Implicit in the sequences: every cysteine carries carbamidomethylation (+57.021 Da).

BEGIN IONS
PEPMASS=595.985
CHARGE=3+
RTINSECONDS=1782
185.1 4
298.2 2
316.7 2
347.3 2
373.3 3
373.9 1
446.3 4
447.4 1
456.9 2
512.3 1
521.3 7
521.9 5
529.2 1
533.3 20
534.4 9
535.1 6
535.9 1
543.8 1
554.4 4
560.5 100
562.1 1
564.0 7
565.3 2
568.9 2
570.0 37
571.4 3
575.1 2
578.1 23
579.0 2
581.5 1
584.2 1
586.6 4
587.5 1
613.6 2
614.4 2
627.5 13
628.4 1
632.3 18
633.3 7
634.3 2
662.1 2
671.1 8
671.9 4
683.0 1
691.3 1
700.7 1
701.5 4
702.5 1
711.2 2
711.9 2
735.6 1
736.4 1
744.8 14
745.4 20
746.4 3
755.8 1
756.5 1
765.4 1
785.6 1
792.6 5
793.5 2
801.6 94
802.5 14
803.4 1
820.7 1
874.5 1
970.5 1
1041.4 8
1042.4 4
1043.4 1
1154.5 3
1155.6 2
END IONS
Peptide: AILFNHESEIVSVAQ(deam)K
Assignment confidence: 95%
Modifications: deamidation on Q15; Elemental formula: C80H128N20O26; Calculated mass: 1784.9309 Da; Matched intensity: 52%; From protein: Glycerol kinase (glpK, A0AAC9W3D5); Protein positions: 18-33; Taxon: Eubacterium limosum; Observed mass: 1784.933 Da; Stretches of unproven order: A1-I2, F4-S8, A14-K16
Fragment assignments:
185.1,b2+
298.2,b3+
316.7,y6++
347.3,y3+
373.3,y7++
446.3,y4+
447.4,y4+ 13C
521.3,b9++
533.3,y5+
534.4,y5+ 13C
578.1,b10++
627.5,b11++
632.3,y6+
633.3,y6+ 13C
744.8,y13++
745.4,y7+
746.4,y7+ 13C
792.6,y14-H2O++
801.6,y14++
874.5,y8+
1041.4,b9+
1042.4,b9+ 13C
1154.5,b10+
1155.6,b10+ 13C

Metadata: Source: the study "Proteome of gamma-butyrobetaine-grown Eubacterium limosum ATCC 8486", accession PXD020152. The sample comes from Eubacterium limosum. The sample: strain: ATCC 8486; genome: CP019962.1; material: cells; treatment: gamma-butyrobetaine as growth substrate; dose: 50 mM; medium: defined anaerobic low salt medium. Cleavage enzyme: trypsin. Instrument used: Orbitrap Fusion. Fragment m/z values are accurate only to about 0.5.